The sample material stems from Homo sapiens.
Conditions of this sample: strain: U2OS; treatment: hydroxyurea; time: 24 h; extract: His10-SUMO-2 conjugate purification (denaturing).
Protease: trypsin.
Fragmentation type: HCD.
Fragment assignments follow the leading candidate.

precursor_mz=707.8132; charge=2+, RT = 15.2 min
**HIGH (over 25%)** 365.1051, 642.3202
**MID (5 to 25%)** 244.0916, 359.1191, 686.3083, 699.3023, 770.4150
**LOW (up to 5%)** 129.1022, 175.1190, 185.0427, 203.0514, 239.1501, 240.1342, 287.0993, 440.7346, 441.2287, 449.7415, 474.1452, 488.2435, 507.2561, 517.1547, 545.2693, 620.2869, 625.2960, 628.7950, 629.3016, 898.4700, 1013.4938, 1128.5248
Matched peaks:
175.1190 → y(1) +R
488.2435 → y(4) +PSE
545.2693 → y(5) +G
642.3202 → y(6) +P
770.4150 → y(7) +K
898.4700 → y(8) +Q
449.7415 → y(8)++
1013.4938 → y(9) +D
507.2561 → y(9)++
1128.5248 → y(10) +D
628.7950 → y(11)++ +Q
287.0993 → b(2) +(carb)-DQ
517.1547 → b(4) +DD
625.2960 → y(6)-NH3
440.7346 → y(8)-H2O++
441.2287 → y(8)-NH3++
620.2869 → y(11)-NH3++
699.3023 → precursor-NH3++
244.0916 → QD internal
359.1191 → QDD internal
629.3016 → y(11)++ 13C
Top candidate: (carb)-DQDDQKPGPSER (99%)
Modified residues: carbamylation on the N-terminus
Theoretical neutral mass: 1413.6120 Da
Matched intensity: 48%
Protein's organism: Homo sapiens